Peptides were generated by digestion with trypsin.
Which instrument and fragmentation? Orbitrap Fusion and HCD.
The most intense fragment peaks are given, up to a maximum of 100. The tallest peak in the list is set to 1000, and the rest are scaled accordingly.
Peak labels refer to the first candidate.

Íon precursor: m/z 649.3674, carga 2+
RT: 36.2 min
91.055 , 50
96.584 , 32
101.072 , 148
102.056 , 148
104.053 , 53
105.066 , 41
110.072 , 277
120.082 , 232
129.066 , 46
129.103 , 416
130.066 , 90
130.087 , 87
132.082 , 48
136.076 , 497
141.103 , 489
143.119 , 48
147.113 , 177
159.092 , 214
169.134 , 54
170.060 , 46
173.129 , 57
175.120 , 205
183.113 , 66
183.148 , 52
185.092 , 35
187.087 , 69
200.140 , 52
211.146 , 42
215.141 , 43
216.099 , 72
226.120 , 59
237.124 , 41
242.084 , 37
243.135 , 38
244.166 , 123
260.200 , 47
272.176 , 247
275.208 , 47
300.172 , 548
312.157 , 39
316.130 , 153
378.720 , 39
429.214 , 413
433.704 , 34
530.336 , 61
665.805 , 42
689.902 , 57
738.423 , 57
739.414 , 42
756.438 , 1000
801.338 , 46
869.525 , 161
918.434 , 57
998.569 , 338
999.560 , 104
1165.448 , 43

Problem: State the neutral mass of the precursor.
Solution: 1296.720 Da, i.e. (m/z − 1.00728) × 2.

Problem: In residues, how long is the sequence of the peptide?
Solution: 11 residues.

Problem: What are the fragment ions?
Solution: 175.120 is y1; 530.336 is y5; 756.438 is y7; 378.720 is y7(2+); 869.525 is y8; 998.569 is y9; 300.172 is b2; 429.214 is b3; 738.423 is y7-H2O; 739.414 is y7-NH3; 272.176 is a2; 183.148 is internal IP-CO; 211.146 is internal IP; 215.141 is internal EI-CO; 243.135 is internal EI; 316.130 is internal WE; 102.056 is imm(E); 159.092 is imm(W)

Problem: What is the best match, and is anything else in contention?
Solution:
#1 IWEIPEGGLKR: 99%

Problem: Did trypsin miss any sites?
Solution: 1 found, after K10.